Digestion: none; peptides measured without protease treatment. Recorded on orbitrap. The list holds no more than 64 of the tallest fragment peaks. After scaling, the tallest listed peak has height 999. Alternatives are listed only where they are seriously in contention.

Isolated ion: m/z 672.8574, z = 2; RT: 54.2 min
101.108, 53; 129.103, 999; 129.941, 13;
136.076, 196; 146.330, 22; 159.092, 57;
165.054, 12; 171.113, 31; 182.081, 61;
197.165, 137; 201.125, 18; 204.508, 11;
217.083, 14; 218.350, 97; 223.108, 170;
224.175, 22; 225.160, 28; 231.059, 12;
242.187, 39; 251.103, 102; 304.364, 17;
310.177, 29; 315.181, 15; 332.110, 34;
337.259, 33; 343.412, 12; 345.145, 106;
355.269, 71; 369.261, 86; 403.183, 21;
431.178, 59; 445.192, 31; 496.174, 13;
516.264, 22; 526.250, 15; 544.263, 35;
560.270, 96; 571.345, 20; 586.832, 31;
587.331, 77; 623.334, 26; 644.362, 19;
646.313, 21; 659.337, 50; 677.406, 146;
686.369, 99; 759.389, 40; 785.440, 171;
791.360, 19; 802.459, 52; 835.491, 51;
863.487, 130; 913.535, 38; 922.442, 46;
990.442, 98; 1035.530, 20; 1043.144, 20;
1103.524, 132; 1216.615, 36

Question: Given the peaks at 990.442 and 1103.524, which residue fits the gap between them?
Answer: Measured gap 113.082 versus residue mass 113.084: a match to leucine or isoleucine (L/I).

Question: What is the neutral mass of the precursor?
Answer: 1343.700 Da = 2 × (m/z − 1.00728).

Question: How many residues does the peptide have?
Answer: Length: 11 residues.

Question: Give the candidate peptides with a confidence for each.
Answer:
* KLLSEDVKSYY (99%)

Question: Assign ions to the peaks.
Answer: 101.11 a1, 136.08 immonium Y, 182.08 y1, 224.18 b2-H2O, 225.16 b2-NH3, 242.19 b2, 332.11 internal-SED, 337.26 b3-H2O, 345.15 y2, 355.27 b3, 431.18 internal-SEDV, 445.19 internal-LSED, 560.27 y4, 571.35 b5, 659.34 y5, 686.37 b6, 785.44 b7, 913.54 b8, 990.44 y8, 1103.52 y9, 1216.62 y10